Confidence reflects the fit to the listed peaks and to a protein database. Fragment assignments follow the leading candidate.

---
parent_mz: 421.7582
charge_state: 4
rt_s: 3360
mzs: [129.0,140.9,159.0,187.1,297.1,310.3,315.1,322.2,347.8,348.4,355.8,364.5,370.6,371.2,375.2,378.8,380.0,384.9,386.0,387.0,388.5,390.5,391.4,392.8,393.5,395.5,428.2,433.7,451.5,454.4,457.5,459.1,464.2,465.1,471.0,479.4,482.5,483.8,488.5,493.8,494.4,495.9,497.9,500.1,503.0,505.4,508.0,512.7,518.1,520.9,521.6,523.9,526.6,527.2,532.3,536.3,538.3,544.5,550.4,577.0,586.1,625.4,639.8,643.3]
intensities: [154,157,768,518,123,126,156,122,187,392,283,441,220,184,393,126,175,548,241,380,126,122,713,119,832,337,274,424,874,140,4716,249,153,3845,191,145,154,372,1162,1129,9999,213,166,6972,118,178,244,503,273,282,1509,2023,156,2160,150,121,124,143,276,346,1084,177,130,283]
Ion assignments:
- 159.0: a2
- 187.1: b2
- 451.5: y12-H2O 3+
- 457.5: y12 3+
- 465.1: y8 2+
- 500.1: y13 3+
- 521.6: y9 2+
- 523.9: y14 3+
- 586.1: y10 2+
- 643.3: b6
Proposed sequence: DAQAKELTVRIKKLA 0.99
Matched intensity: 46%; Backbone bonds with an ion: 6 of 14; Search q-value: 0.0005; Observed mass: 1683.004 Da; Residues the ladder does not order: A4-K5, T8-A15

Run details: The specimen is from Schizosaccharomyces pombe OY26. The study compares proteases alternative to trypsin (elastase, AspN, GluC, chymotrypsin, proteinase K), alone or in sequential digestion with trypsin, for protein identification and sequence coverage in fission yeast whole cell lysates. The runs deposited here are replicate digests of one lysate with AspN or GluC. Sample conditions: strain: oy26; material: whole cell lysate; extract: in-gel digest with AspN. The peptides result from digestion with Asp-N. Data were collected with CID fragmentation on LTQ Orbitrap Elite. The fragment scans are low resolution (about ±0.5 m/z).